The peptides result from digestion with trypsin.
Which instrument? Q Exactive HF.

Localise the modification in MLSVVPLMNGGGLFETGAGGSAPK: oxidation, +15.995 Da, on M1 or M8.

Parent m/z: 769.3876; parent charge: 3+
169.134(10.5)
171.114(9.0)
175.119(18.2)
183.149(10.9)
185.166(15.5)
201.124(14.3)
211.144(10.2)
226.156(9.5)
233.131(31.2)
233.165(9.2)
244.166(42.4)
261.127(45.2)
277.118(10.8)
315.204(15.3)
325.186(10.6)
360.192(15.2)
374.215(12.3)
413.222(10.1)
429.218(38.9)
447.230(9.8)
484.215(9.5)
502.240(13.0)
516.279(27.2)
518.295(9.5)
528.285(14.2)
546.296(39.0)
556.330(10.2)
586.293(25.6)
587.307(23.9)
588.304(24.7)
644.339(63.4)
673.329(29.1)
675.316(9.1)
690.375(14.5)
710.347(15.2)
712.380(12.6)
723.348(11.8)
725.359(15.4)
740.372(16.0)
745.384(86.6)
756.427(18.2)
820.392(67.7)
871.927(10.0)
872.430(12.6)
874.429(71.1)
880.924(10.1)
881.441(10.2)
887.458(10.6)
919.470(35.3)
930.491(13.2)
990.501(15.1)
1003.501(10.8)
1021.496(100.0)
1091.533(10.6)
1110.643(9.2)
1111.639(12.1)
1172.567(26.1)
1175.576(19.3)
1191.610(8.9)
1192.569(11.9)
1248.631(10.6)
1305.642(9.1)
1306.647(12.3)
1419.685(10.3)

Site: M1. Peptide: M(ox)LSVVPLMNGGGLFETGAGGSAPK. Supporting ion data: b2+ at 261.127, b5+ at 546.296 and b7+ at 756.427. Fit: M1, not M8.

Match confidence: 0.99
Peak labels: 171.114 is internal-GL | 183.149 is internal-PL-CO | 201.124 is internal-LS | 211.144 is internal-PL | 226.156 is y2-H2O+ | 233.131 is a2+ | 244.166 is y2+ | 261.127 is b2+ | 277.118 is internal-FE | 315.204 is y3+ | 429.218 is b4-H2O+ | 447.230 is b4+ | 502.240 is y11-H2O++ | 516.279 is y6+ | 528.285 is b5-H2O+ | 546.296 is b5+ | 587.307 is y7+ | 644.339 is y8+ | 710.347 is y16++ | 745.384 is y9+ | 756.427 is b7+ | 871.927 is y19-H2O++ | 872.430 is y19-NH3++ | 874.429 is y10+ | 880.924 is y19++ | 1003.501 is y11-H2O+ | 1021.496 is y11+ | 1172.567 is b12+ | 1191.610 is y13+ | 1248.631 is y14+ | 1305.642 is y15+ | 1306.647 is y15+ M+1 | 1419.685 is y16+